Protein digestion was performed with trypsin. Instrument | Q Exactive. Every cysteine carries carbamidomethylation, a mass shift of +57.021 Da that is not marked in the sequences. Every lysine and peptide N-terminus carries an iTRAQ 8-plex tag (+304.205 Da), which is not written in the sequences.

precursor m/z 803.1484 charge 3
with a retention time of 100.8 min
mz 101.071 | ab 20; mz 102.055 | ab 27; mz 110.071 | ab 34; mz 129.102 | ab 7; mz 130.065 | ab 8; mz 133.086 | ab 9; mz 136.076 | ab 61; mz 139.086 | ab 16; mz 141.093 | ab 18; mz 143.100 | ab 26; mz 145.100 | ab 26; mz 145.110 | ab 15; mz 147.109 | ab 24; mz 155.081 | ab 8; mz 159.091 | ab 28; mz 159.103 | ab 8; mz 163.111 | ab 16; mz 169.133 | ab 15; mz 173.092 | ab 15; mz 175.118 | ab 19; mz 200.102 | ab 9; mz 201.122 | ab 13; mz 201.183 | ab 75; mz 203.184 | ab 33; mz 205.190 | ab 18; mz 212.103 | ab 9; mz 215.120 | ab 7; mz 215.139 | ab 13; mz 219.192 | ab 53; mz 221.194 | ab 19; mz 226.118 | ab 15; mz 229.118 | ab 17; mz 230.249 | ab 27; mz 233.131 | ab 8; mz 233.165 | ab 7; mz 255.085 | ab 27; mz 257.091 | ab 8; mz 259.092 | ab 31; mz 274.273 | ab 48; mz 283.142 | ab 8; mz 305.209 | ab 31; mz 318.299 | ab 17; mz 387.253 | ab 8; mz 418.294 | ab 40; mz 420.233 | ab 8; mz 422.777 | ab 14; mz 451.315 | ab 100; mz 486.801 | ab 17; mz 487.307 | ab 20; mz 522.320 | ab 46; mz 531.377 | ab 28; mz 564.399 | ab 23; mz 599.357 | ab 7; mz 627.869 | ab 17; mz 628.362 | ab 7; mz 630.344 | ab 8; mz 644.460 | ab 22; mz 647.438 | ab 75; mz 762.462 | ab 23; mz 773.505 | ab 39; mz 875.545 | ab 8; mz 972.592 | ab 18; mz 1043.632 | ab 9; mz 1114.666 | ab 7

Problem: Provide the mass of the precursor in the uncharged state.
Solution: Neutral mass = 3 × (m/z − 1.00728) = 2406.423 Da.

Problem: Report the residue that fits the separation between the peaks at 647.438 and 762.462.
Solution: The separation is 115.024, consistent with aspartate (D) at residue mass 115.027.

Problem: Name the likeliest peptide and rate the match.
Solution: LLLEAQAATGFLLDPVK - 0.99

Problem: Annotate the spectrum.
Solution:
* 451.315 = y1
* 647.438 = y3
* 418.294 = b1
* 773.505 = b4
* 305.209 = intact tag
* 531.377 = b2
* 102.055 = immonium E
* 762.462 = y4
* 644.460 = b3
* 101.071 = immonium Q
* 972.592 = b6
* 1043.632 = b7
* 875.545 = y5
* 1114.666 = b8